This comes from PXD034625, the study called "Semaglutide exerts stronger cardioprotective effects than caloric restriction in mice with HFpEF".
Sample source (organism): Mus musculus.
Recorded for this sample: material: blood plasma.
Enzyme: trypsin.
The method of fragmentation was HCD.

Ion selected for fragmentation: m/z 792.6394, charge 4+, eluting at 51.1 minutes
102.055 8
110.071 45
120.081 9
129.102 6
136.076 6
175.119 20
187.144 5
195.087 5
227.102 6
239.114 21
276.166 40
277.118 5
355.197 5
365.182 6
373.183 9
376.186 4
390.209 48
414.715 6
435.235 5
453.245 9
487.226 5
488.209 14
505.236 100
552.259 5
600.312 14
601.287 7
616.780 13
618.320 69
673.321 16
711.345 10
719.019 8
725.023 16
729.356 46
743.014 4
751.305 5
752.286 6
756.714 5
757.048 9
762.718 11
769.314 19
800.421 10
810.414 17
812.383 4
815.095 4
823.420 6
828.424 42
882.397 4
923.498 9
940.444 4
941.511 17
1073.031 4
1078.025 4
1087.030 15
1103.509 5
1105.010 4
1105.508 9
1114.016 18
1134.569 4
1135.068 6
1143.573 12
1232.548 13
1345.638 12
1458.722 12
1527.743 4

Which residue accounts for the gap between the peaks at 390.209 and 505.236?
Subtraction gives 115.027, which matches the residue mass of aspartate (D) (115.027).

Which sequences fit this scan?
HTTIFEVLPEKADRDQYELLC(triox)LDNTR
Confidence in the match: strong

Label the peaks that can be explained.
ion	m/z
immonium E	102.055
immonium H	110.071
immonium F	120.081
immonium Y	136.076
y1	175.119
PE internal	227.102
b2	239.114
y2	276.166
FE internal	277.118
PEK internal	355.197
b6++	365.182
y3-NH3	373.183
FEV internal	376.186
y3	390.209
b7++	414.715
b4-H2O	435.235
b4	453.245
y4-H2O	487.226
y4-NH3	488.209
y4	505.236
b5	600.312
y5-NH3	601.287
y5	618.320
b6-H2O	711.345
b18+++	725.023
b6	729.356
y18+++	743.014
y6-H2O	751.305
y6-NH3	752.286
b19+++	762.718
y6	769.314
b7-H2O	810.414
b7	828.424
y7	882.397
b8-H2O	923.498
b8	941.511
b18-H2O++	1078.025
b18++	1087.030
y18-H2O++	1105.010
y18-NH3++	1105.508
y18++	1114.016
b19-H2O++	1134.569
b19-NH3++	1135.068
b19++	1143.573

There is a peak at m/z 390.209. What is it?
At m/z 390.209: y3, corresponding to the last 3 residues (NTR), charge 1+.

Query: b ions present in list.
b2, b4, b5, b6, b7, b8, b18 and b19.

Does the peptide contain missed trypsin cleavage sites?
2 in total, after K11 and R14.